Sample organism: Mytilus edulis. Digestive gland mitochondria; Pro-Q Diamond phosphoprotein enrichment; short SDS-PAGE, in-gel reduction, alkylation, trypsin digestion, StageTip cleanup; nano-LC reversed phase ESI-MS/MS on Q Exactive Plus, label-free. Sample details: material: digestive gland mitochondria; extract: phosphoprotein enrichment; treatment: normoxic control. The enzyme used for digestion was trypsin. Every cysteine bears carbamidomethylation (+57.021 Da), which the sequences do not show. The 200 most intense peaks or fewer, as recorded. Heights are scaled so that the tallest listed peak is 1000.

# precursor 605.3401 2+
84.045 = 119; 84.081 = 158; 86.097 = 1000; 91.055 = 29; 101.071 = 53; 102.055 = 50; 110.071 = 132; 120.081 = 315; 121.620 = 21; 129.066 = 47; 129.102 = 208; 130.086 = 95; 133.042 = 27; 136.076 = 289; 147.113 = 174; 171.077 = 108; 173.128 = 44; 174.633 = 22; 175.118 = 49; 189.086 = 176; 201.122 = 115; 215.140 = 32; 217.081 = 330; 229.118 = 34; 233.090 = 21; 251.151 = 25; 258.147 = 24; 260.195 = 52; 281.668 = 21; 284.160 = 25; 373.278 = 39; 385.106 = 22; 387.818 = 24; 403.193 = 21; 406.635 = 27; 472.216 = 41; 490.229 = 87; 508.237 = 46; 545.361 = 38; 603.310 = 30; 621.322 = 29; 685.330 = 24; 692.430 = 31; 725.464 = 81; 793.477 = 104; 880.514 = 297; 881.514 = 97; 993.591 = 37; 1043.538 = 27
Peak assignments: 147.113: y1, 260.195: y2, 373.278: y3, 545.361: y5, 692.430: y6, 793.477: y7, 880.514: y8, 993.591: y9, 217.081: b2, 129.102: y1-18, 130.086: y1-17, 189.086: a2, 173.128: int(IS-28), 201.122: int(IS), 229.118: int(DI), 84.081: K-17 immonium, 86.097: L/I immonium, 120.081: F immonium, 881.514: y8 isotope
Best match: TDISTFTAILK - very strong, 99%
PTMs: none
Chemical formula: C55H92N12O18
Monoisotopic mass: 1208.6653 Da
Mass error: +0.3 ppm
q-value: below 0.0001
Species: Mytilus edulis